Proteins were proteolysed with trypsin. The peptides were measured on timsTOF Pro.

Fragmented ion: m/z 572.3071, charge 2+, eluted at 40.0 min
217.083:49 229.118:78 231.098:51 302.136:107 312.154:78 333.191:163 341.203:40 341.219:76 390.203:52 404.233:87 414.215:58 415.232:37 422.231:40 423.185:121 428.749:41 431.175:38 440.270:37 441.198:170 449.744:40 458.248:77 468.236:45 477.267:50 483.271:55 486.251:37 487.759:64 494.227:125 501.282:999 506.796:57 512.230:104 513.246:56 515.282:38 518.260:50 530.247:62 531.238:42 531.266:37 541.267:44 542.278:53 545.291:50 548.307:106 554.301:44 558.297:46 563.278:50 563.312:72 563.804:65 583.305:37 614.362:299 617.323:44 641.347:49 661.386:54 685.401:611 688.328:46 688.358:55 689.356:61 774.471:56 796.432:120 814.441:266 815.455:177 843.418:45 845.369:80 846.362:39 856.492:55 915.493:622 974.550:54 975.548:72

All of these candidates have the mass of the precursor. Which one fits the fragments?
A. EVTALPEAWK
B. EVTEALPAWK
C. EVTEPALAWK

Answer: B

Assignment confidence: 99%
Assignments:
333.191	y2
404.233	y3
501.282	y4
614.362	y5
685.401	y6
814.441	y7
915.493	y8
458.248	y8++
229.118	b2
530.247	b5
483.271	y4-H2O
796.432	y7-H2O
449.744	y8-NH3++
312.154	b3-H2O
441.198	b4-H2O
512.230	b5-H2O
231.098	internal TE
302.136	internal TEA